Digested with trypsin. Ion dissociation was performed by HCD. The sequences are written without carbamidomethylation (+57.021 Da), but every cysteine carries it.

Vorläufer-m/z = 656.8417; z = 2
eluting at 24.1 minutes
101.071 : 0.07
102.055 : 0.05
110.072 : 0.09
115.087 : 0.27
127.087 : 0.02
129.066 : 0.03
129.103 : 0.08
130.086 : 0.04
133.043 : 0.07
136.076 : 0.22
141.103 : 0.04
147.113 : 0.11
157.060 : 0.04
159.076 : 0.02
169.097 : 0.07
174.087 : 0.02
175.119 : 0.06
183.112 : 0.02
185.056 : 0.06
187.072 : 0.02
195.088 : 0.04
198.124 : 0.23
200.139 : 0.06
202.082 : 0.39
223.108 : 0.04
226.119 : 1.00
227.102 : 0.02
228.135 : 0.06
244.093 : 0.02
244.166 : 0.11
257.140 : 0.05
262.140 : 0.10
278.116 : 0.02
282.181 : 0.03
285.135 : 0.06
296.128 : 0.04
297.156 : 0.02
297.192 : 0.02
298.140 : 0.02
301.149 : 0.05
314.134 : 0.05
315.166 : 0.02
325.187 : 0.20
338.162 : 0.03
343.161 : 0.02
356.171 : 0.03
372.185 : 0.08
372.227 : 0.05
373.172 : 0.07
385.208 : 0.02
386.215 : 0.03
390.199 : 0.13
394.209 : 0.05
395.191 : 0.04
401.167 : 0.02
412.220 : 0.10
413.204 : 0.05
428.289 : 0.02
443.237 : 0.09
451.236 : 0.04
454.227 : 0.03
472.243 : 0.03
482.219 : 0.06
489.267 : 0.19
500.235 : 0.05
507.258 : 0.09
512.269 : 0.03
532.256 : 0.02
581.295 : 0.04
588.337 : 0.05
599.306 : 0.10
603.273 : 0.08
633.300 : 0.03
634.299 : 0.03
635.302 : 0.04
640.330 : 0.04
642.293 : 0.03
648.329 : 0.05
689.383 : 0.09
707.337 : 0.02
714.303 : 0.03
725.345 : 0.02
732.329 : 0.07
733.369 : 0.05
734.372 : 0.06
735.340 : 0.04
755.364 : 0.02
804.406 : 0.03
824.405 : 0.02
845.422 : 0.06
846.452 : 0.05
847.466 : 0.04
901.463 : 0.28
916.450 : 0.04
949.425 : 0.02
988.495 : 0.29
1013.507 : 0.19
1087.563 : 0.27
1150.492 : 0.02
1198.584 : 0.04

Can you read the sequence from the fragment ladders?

Taking the precursor at m/z 656.8417 with its charge of 2+, we get a neutral mass of 1311.669 Da.

y ladder from the C-terminus, baseline water + proton = 19.018:
y1 147.113: +128.095 = K
y2 262.140: +115.027 = D
y3 390.199: +128.059 = Q
y4 489.267: +99.068 = V
y5 588.337: +99.070 = V
y6 689.383: +101.046 = T
y7 804.406: +115.023 = D
y8 901.463: +97.057 = P
y9 988.495: +87.032 = S
y10 1087.563: +99.068 = V
From the last y ion to the whole peptide (MH+): 225.11 = a gap, perhaps P + Q

Reading the b ions from the N-terminus, with a proton (1.007) as the start:
b2 226.119: +225.112 = a gap, perhaps P + Q
b3 325.187: +99.068 = V
b4 412.220: +87.033 = S
b(n) 725.345: +313.125 = an unassigned stretch

From these steps alone: <gap 225.112>VSPDTVVQDK.

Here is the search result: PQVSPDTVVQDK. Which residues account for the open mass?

225.112 = PQ (calculated 225.111)
The whole peptide comes to 1311.667 Da, against 1311.669 measured.

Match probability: 99%
Peak assignments:
- imm. Q, 101.07
- y1-H2O, 129.10
- y1-NH3, 130.09
- y1, 147.11
- a2, 198.12
- int. QV-CO, 200.14
- b2, 226.12
- int. QV, 228.14
- int. QD, 244.09
- y2, 262.14
- int. QVS-H2O, 297.16
- a3, 297.19
- int. PDT, 314.13
- int. QVS, 315.17
- b3, 325.19
- int. VQD, 343.16
- y3-H2O, 372.19
- y3-NH3, 373.17
- y3, 390.20
- b4-H2O, 394.21
- b4-NH3, 395.19
- int. SPDT, 401.17
- b4, 412.22
- int. PDTV, 413.20
- y8++, 451.24
- y4-NH3, 472.24
- y4, 489.27
- int. PDTVV, 512.27
- y5, 588.34
- y11-H2O++, 599.31
- int. PDTVVQ, 640.33
- precursor-NH3++, 648.33
- y6, 689.38
- b7-H2O, 707.34
- b7, 725.35
- y7, 804.41
- y8, 901.46
- y9, 988.50
- y10, 1087.56